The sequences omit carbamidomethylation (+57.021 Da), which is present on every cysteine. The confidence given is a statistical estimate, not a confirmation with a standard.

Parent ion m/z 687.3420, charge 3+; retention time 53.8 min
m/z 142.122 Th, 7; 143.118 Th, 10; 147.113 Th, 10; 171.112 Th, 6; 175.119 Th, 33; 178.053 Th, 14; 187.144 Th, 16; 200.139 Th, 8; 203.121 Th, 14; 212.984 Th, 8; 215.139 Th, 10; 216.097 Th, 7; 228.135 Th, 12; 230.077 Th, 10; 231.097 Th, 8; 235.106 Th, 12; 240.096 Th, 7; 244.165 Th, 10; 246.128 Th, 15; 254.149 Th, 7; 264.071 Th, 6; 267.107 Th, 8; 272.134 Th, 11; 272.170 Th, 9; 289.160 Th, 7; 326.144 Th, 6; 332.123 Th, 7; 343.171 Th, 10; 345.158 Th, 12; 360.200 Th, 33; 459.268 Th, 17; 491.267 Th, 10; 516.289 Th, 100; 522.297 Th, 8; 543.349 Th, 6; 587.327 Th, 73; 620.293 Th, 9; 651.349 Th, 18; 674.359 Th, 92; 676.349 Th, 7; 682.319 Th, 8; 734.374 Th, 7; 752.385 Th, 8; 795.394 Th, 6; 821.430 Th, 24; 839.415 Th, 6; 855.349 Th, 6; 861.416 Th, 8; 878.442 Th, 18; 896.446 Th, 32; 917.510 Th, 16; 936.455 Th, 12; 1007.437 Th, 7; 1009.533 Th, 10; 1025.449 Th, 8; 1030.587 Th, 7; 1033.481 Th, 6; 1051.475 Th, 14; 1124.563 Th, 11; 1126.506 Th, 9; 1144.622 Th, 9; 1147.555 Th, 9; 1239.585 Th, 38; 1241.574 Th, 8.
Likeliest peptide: LTGLHETSGIDDFSAGVANR
Posterior probability: 99%
Also possible: none
Modified residues: none; Formula: C87H138N26O32; Monoisotopic mass: 2058.9970 Da; Mass error: +3.5 ppm; Intensity explained: 73%; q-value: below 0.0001; Organism: Dreissena polymorpha; Order not fixed by the main ion series: L1-T2, G3-H5, S8-G9
Assigned peaks: GL-CO internal 143.118; GL internal 171.112; y1 175.119; a2 187.144; b2 215.139; SAG internal 216.097; AGV internal 228.135; ET internal 231.097; FS internal 235.106; a3 244.165; b3-H2O 254.149; HE internal 267.107; y2-NH3 272.134; y2 289.160; y3-NH3 343.171; y3 360.200; y4 459.268; y5 516.289; b5 522.297; y6 587.327; b12 2+ 620.293; b6 651.349; y7 674.359; b7-H2O 734.374; b7 752.385; y8 821.430; b9-H2O 878.442; b9 896.446; y9 936.455; b10 1009.533; y10-H2O 1033.481; y10 1051.475; b11 1124.563; b12 1239.585

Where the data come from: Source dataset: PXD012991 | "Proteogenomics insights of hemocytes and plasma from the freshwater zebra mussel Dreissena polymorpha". Source organism: Dreissena polymorpha. Proteolysis was carried out with trypsin. Note that the instrument was Q Exactive.